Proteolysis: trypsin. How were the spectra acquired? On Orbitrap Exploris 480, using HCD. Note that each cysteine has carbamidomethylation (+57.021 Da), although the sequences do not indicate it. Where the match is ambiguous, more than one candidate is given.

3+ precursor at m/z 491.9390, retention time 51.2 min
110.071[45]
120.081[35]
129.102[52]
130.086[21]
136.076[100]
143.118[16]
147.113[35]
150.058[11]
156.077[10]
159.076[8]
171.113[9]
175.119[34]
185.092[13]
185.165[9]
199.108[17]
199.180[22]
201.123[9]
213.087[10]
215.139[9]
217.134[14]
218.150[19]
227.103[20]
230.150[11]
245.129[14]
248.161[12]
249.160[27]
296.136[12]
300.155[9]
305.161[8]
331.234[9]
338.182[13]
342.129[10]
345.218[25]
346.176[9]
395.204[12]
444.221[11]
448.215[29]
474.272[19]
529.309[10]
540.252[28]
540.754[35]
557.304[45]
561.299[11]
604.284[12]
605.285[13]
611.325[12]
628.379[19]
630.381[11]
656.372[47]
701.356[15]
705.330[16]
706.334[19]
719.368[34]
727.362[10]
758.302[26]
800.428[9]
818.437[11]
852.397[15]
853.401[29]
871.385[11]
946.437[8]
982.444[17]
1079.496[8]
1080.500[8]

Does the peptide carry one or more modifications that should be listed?
No modifications to list.

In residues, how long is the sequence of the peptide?
14 residues.

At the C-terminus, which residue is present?
Arginine, i.e. R.

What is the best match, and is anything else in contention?
RSEALVVGTISADR, secure

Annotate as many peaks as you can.
b6 656.372 | b5 557.304 | y1 175.119 | y7 719.368 | y4 448.215 | a6 628.379 | y7-H2O 701.356 | y8 818.437 | b4 444.221 | y5 561.299 | a5 529.309 | y8-H2O 800.428

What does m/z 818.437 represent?
m/z: 818.437 | Ion: y8 | Description: the last 8 residues (VGTISADR), charge 1+

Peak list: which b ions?
b4, b5 and b6.